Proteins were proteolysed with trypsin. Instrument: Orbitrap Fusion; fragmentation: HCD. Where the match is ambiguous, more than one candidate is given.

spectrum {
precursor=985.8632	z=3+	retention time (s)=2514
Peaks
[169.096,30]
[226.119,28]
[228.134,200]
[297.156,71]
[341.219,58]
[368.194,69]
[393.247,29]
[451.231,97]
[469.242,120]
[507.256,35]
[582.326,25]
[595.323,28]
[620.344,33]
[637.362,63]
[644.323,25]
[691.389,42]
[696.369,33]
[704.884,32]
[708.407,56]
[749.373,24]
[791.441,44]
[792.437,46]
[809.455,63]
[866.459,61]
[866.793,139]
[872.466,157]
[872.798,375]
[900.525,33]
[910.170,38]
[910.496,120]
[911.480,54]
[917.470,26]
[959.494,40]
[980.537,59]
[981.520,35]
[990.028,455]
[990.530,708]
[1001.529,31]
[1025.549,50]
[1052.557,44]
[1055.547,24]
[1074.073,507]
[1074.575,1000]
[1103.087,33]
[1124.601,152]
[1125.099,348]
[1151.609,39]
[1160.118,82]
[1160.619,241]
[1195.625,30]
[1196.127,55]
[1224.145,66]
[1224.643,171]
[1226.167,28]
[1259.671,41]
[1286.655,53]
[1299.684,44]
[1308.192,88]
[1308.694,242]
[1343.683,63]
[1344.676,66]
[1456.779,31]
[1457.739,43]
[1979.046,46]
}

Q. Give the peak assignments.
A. {"1074.575": "y21(2+) M+1", "990.530": "y19(2+) M+1", "1074.073": "y21(2+)", "990.028": "y19(2+)", "872.798": "y27(3+) M+1", "1125.099": "y22(2+) M+1", "1308.694": "y27(2+) M+1", "228.134": "b2", "1224.643": "y25(2+) M+1", "872.466": "y27(3+)", "1124.601": "y22(2+)", "469.242": "int. PAGAAT", "1308.192": "y27(2+)", "1160.118": "y23(2+)", "297.156": "int. PAGA", "368.194": "int. PAGAA", "1224.145": "y25(2+)", "1344.676": "y12 M+1", "809.455": "b9", "637.362": "b7", "1343.683": "y12", "341.219": "b3", "708.407": "b8", "1196.127": "y24(2+) M+1", "1286.655": "y11", "1025.549": "y20(2+)", "792.437": "b9-NH3", "1979.046": "y19", "1052.557": "y9", "1299.684": "y27-NH3(2+)", "791.441": "b9-H2O", "691.389": "b8-NH3", "1259.671": "y26(2+)", "1151.609": "y23-NH3(2+)", "981.520": "y19-NH3(2+)", "620.344": "b7-NH3", "1456.779": "y13", "1195.625": "y24(2+)", "169.096": "int. PA", "393.247": "y3", "226.119": "int. PAG"}

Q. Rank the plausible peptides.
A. INLPAGAATPAPPVGTALGPHGIQTMEFVK
Match confidence: high, 99%